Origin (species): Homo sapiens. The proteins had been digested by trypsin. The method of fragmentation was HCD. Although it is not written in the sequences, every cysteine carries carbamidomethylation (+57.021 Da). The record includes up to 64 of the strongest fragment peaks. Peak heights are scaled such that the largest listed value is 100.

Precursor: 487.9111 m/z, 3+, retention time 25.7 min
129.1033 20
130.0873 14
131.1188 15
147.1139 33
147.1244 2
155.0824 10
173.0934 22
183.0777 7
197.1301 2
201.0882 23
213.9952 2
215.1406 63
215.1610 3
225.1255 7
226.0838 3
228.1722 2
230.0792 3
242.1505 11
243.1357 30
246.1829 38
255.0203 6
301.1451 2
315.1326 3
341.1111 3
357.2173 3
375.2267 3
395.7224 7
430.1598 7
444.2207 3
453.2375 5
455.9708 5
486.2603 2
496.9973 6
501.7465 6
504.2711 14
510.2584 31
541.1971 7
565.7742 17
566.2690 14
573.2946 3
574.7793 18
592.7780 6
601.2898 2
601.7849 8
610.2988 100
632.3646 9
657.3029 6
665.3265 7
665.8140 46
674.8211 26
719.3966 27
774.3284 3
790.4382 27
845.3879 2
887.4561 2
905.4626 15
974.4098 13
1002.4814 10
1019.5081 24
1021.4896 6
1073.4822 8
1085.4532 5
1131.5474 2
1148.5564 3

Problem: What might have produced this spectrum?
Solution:
1) LQ[Deamidated]AENDASKEEVK (confidence 99%)

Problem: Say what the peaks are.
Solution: 610.2988 (y11(2+)) | 215.1406 (a2) | 665.8140 (y12-18(2+)) | 246.1829 (y2) | 147.1139 (y1) | 510.2584 (y9(2+)) | 243.1357 (b2) | 790.4382 (y7) | 719.3966 (y6) | 674.8211 (y12(2+)) | 1019.5081 (y9) | 201.0882 (Q[Deamidated]A internal) | 173.0934 (Q[Deamidated]A-28 internal) | 129.1033 (y1-18) | 574.7793 (y10(2+)) | 565.7742 (y10-18(2+)) | 905.4626 (y8) | 566.2690 (y10-17(2+)) | 130.0873 (y1-17) | 504.2711 (y4) | 1002.4814 (y9-17) | 632.3646 (y5) | 601.7849 (y11-17(2+)) | 430.1598 (AEND internal) | 395.7224 (y7(2+)) | 225.1255 (b2-18) | 501.7465 (y9-17(2+)) | 453.2375 (y8(2+)) | 230.0792 (ND internal) | 375.2267 (y3) | 1148.5564 (y10) | 357.2173 (y3-18) | 315.1326 (AEN internal) | 887.4561 (y8-18) | 601.2898 (y11-18(2+)) | 486.2603 (y4-18) | 228.1722 (y2-18)

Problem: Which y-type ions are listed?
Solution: y1, y2, y3, y4, y5, y6, y7, y8, y9, y10, y11 and y12.

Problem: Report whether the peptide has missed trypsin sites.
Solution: n = 1; after K9.

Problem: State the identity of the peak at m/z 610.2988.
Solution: The ion y11(2+) accounts for m/z 610.2988: the last 11 residues (AENDASKEEVK), charge 2+.

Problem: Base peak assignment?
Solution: For m/z 610.2988, the assignment is y11(2+): the last 11 residues (AENDASKEEVK), charge 2+.